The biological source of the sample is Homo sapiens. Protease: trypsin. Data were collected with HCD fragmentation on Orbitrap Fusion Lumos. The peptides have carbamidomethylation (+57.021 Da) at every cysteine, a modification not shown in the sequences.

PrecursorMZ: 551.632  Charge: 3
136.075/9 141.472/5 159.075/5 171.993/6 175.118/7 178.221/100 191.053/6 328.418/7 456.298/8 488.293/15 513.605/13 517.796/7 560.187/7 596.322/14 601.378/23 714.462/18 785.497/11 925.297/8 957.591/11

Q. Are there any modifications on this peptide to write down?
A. Yes (a diglycine remnant of ubiquitin on K12).

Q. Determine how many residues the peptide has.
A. It has 14 residues.

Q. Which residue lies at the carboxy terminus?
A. Arginine, i.e. R.

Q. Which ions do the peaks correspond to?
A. 175.118: y1; 488.293: y3; 601.378: y4; 714.462: y5; 785.497: y6; 957.591: y8; 159.075: b2; 136.075: Imm-Y

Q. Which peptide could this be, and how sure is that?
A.
- SATICYTAALLK(gg)AR - high, 99%

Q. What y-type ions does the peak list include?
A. y1, y3, y4, y5, y6 and y8.

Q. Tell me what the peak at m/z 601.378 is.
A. For m/z 601.378, the assignment is y4: the last 4 residues (LKAR), charge 1+.

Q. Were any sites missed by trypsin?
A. Count: 0.